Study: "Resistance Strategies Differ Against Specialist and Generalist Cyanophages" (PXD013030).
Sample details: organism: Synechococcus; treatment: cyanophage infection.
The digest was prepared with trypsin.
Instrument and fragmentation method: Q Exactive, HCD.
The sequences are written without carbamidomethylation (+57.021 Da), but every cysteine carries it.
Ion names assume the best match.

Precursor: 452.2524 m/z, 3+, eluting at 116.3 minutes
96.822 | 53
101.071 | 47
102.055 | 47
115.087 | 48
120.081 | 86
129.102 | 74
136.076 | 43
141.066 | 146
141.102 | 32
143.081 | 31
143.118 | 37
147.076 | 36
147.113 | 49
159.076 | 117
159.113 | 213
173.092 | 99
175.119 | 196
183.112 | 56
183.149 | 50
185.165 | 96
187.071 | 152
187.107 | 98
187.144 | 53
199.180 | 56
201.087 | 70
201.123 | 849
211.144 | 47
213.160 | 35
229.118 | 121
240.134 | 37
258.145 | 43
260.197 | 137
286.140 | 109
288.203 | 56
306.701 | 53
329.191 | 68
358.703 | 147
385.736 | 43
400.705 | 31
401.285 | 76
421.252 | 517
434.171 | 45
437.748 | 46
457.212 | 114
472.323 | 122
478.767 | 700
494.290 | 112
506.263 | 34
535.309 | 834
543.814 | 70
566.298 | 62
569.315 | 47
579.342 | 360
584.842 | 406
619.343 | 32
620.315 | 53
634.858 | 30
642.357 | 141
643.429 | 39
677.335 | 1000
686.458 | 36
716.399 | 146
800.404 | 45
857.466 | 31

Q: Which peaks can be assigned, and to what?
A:
mz,ion
175.119,y1
329.191,y3
385.736,y7^2
421.252,y8^2
478.767,y9^2
535.309,y10^2
584.842,y11^2
642.357,y12^2
187.071,b2
286.140,b3
569.315,y5-NH3
159.076,a2
258.145,a3

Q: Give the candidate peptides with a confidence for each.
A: ADVLDAALTRPGR - 99%

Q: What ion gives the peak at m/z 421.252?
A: It is y8^2 at m/z 421.252: the last 8 residues (AALTRPGR), charge 2+.

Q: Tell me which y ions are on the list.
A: y1, y3, y7, y8, y9, y10, y11 and y12.